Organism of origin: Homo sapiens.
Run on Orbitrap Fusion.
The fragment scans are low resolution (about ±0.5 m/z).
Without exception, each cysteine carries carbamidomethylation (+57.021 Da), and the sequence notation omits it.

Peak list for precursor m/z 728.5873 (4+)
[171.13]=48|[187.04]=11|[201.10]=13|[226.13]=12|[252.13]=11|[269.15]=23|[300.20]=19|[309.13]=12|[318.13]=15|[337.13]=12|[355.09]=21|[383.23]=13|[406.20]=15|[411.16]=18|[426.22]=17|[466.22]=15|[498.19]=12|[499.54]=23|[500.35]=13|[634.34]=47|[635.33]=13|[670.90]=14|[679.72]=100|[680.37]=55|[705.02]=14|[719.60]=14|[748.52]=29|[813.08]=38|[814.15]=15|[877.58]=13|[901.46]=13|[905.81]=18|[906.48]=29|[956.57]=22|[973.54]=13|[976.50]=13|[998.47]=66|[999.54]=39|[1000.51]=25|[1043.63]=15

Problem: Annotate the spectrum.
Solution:
171.13 b2
252.13 y2-NH3
269.15 y2
300.20 b3
406.20 y3
426.22 a5
634.34 y5
635.33 y5 M+1
705.02 y13 2+
748.52 y14 2+
813.08 y15 2+
877.58 y16 2+
901.46 y8
905.81 y17 2+
956.57 y18 2+
998.47 y9
999.54 y9 M+1
1043.63 y20 2+

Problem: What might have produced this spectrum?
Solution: VAEPGAEATSSTGEESGSEHPPAVPMHNK(+8.01)
ID confidence: almost certain

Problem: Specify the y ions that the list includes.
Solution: y2, y3, y5, y8, y9, y13, y14, y15, y16, y17, y18 and y20.

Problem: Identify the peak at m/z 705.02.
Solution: At m/z 705.02: y13 2+, corresponding to the last 13 residues (GSEHPPAVPMHNK), charge 2+.

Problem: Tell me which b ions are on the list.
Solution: b2 and b3.

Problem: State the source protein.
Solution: Ribosomal RNA processing protein 1 homolog B (RRP1B, Q14684), residues 443 to 471.